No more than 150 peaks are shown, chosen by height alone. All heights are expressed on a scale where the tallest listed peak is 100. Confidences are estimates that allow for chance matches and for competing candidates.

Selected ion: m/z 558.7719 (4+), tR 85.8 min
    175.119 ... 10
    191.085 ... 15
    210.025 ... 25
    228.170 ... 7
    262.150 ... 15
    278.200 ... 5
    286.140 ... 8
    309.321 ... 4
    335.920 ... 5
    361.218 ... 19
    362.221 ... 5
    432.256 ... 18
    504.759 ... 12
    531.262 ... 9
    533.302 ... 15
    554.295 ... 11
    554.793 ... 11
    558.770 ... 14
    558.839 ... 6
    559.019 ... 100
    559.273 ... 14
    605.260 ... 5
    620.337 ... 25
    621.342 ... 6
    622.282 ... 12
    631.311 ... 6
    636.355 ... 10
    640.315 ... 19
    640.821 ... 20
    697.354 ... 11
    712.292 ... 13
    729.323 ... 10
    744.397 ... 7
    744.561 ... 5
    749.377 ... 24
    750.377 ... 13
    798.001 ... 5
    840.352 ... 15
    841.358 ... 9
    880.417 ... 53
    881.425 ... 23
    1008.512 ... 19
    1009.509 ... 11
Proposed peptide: SMKYSDQLGDVKMESTAVSR (very strong)
Mods: none; Elemental formula: C92H154N26O34S2; Precursor mass error: +1.0 ppm; Intensity explained: 64%; Bonds covered: 13 of 19; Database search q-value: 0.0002; Measured neutral mass: 2231.058 Da; Stretches of unproven order: S1-D6, G9-D10
Labelled peaks: 175.119 -> y1, 262.150 -> y2, 361.218 -> y3, 432.256 -> y4, 533.302 -> y5, 620.337 -> y6, 749.377 -> y7, 880.417 -> y8, 1008.512 -> y9, 504.759 -> y9++, 554.295 -> y10++, 640.315 -> y12++, 712.292 -> b6, 840.352 -> b7, 631.311 -> y12-H2O++, 191.085 -> a2, 558.770 -> precursor++++, 228.170 -> int. VK, 286.140 -> int. LGD, 362.221 -> y3 isotope, 554.793 -> y10++ isotope, 621.342 -> y6 isotope, 640.821 -> y12++ isotope, 750.377 -> y7 isotope, 841.358 -> b7 isotope, 881.425 -> y8 isotope, 1009.509 -> y9 isotope

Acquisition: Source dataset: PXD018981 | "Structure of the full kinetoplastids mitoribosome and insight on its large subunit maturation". The study covers Leishmania tarentolae and Trypanosoma cruzi cruzi. Digestion of the proteins employed trypsin. Note that the instrument was Q Exactive.